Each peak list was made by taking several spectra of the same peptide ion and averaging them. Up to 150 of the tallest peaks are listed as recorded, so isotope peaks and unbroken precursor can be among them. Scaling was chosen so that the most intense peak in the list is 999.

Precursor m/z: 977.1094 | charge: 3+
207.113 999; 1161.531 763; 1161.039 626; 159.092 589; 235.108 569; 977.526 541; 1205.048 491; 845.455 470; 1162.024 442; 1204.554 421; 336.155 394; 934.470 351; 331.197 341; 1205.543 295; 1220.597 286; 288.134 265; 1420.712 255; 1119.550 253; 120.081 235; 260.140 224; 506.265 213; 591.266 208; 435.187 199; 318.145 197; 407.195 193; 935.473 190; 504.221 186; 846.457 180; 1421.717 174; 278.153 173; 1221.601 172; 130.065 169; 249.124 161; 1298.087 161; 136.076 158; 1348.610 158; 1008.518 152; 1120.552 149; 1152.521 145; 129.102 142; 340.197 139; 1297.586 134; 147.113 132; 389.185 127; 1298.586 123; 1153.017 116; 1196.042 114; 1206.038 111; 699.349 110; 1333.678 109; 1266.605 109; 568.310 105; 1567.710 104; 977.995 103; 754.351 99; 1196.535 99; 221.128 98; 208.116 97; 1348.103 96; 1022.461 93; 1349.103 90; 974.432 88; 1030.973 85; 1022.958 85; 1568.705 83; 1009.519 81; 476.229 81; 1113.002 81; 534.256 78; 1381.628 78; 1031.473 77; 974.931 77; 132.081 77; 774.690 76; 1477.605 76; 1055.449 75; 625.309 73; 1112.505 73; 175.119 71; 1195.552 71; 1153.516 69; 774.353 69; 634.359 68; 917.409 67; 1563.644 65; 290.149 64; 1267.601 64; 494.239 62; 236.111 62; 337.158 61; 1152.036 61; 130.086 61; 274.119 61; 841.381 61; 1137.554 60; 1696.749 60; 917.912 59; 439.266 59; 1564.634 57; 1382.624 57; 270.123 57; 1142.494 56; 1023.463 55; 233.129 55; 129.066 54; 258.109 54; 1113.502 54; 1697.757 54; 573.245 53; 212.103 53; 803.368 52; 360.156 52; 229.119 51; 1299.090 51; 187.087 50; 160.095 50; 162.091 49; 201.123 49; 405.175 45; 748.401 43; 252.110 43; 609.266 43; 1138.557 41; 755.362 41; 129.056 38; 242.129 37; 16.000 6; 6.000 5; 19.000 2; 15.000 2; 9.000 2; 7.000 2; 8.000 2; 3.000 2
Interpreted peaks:
147.11,y_1
278.15,y_2
407.20,y_3
506.27,y_4
634.36,y_5
748.40,y_6
845.46,y_7
1008.52,y_8
1137.55,y_9
1266.61,y_10
1381.63,y_11
1567.71,y_12
1696.75,y_13
917.41,y_14++
974.43,y_15++
1030.97,y_16++
1112.51,y_17++
1161.04,y_18++
1204.55,y_19++
1297.59,y_20++
1348.10,y_21++
235.11,b_2
336.16,b_3
609.27,b_5
129.10,y_1-H2O
130.09,y_1-NH3
260.14,y_2-H2O
389.19,y_3-H2O
1119.55,y_9-H2O
1022.46,y_16-NH3++
1152.52,y_18-NH3++
1196.04,y_19-NH3++
318.15,b_3-H2O
504.22,b_4-H2O
207.11,a_2
201.12,VE-CO internal
212.10,PN internal
221.13,FT-CO internal
229.12,VE internal
249.12,FT internal
252.11,NH internal
270.12,TW-H2O internal
274.12,WS internal
288.13,TW internal
340.20,PNK internal
360.16,VEM internal
439.27,PNKV internal
494.24,LNHE internal
568.31,PNKVE internal
625.31,PYLNH internal
699.35,PNKVEM internal
754.35,PYLNHE internal
120.08,immonium F
136.08,immonium Y
159.09,immonium W
160.10,immonium W 13C
208.12,a_2 13C
236.11,b_2 13C
337.16,b_3 13C
755.36,PYLNHE internal 13C
846.46,y_7 13C
917.91,y_14++ 13C
974.93,y_15++ 13C
1009.52,y_8 13C
1022.96,y_16-NH3++ 13C
1023.46,y_16-NH3++ 13C2
1031.47,y_16++ 13C
1113.00,y_17++ 13C
1113.50,y_17++ 13C2
1120.55,y_9-H2O 13C
1138.56,y_9 13C
1153.02,y_18-NH3++ 13C
1153.52,y_18-NH3++ 13C2
1161.53,y_18++ 13C
1162.02,y_18++ 13C2
1196.54,y_19-NH3++ 13C
1205.05,y_19++ 13C
1205.54,y_19++ 13C2
1206.04,y_19++ 13C3
1267.60,y_10 13C
1298.09,y_20++ 13C
1298.59,y_20++ 13C2
1299.09,y_20++ 13C3
1348.61,y_21++ 13C
1349.10,y_21++ 13C2
1382.62,y_11 13C
1568.71,y_12 13C
1697.76,y_13 13C
Top hit: SFTWSPYLNHEWDEEYPNKVEMK, probability 0.99
PTMs: none | Elemental formula: C135H185N31O41S | Matched intensity: 75% | Bonds covered: 21 of 22 | From protein: 2-oxoglutarate dehydrogenase E1 component (sucA, P0AFG3) | Position in protein: 530-552 | Taxon: Escherichia coli | Order not fixed by the main ion series: S1-F2

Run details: The sample analysed here came from Escherichia coli. Peptide fragmentation: HCD.